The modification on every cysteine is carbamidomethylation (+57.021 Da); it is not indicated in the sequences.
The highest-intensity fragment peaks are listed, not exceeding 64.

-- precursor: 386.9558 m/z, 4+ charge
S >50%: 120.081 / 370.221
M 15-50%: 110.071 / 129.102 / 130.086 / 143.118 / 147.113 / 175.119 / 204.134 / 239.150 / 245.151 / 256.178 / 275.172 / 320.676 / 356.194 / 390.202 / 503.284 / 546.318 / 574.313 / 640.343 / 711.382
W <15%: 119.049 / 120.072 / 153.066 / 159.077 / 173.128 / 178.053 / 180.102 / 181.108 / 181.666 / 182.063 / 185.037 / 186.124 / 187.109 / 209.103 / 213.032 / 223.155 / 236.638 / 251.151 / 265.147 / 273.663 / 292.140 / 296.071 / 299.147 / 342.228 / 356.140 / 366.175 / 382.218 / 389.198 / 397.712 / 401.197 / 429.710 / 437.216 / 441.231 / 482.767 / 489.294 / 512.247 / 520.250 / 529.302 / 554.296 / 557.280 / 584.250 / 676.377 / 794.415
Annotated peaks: 120.081 -> b2-NH3++; 370.221 -> b3; 574.313 -> b5; 239.150 -> b2-NH3; 129.102 -> y1-H2O; 275.172 -> y3; 110.071 -> Imm-H; 640.343 -> y6; 147.113 -> y1; 390.202 -> y4; 256.178 -> b2; 204.134 -> y2; 130.086 -> y1-NH3; 320.676 -> y6++; 546.318 -> a5; 503.284 -> y5; 711.382 -> y7; 356.194 -> y7++; 397.712 -> y8-CH4SO++; 557.280 -> b5-NH3; 429.710 -> y8++; 251.151 -> int(HI); 209.103 -> int(AH); 366.175 -> int(HID); 342.228 -> a3; 794.415 -> y8-CH4SO; 187.109 -> y2-NH3; 437.216 -> int(AHID); 356.140 -> int(M[+15.9949]AH); 223.155 -> int(HI-CO); 186.124 -> y2-H2O; 181.108 -> int(AH-CO)
Leading candidate: VRNFGIM[+15.9949]AHIDAGK
Conf.: 0.99
PTMs: oxidation on M7
Molecular formula: C67H109N21O19S
Bond coverage: 11 of 13
From protein: Elongation factor G (fusA, P9WNM7)
Organism: Mycobacterium tuberculosis
Neutral mass: 1543.794 Da

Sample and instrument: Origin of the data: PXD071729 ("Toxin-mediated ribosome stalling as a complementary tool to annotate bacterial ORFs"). The sample under study is from Mycobacterium tuberculosis H37Rv. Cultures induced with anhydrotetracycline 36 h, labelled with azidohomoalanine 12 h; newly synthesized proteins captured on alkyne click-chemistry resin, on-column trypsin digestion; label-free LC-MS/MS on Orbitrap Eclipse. Enzyme used for proteolysis: trypsin. These spectra were measured on Orbitrap Eclipse.